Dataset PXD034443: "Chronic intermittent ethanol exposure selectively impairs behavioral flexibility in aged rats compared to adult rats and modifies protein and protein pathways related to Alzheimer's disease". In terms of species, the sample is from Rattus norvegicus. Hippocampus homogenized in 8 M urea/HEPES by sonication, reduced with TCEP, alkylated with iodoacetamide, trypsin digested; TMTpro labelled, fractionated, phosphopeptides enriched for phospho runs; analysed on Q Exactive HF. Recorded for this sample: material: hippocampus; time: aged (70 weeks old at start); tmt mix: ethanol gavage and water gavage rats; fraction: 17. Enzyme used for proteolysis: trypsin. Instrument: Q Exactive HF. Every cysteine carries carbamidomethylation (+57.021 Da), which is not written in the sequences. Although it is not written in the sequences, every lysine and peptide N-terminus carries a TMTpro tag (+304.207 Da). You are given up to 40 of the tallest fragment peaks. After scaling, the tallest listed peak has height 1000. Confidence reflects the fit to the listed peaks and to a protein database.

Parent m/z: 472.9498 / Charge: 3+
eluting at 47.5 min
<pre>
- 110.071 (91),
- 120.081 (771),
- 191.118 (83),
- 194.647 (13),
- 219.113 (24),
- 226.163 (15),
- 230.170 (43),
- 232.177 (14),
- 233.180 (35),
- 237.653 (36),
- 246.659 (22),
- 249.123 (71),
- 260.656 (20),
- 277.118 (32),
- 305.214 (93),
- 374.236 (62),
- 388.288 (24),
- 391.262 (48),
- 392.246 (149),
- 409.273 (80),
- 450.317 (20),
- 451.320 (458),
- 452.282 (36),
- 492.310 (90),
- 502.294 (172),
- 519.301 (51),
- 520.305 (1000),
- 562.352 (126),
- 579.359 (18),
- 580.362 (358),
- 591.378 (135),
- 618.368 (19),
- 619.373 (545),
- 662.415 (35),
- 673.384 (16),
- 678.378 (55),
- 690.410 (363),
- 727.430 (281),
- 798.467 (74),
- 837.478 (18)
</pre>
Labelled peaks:
mz,ion
451.320,y1 +K
226.163,y1 2+
580.362,y2 +E
727.430,y3 +F
798.467,y4 +A
392.246,b1 +S
520.305,b2 +Q
619.373,b3 +V
690.410,b4 +A
837.478,b5 +F
562.352,y2-H2O
502.294,b2-H2O
673.384,b4-NH3
492.310,a2
591.378,a3
662.415,a4
191.118,int(AF-CO)
219.113,int(AF)
249.123,int(FE-CO)
277.118,int(FE)
120.081,imm F
305.214,whole tag
Possible peptides: {"SQVAFEK": 0.99}
Calculated mass: 1415.8270 Da
Precursor mass error: +0.4 ppm
Cleavages seen: 6 of 6
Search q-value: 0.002
Cleavage: one end was not made by the enzyme
Order not shown by the fragments: none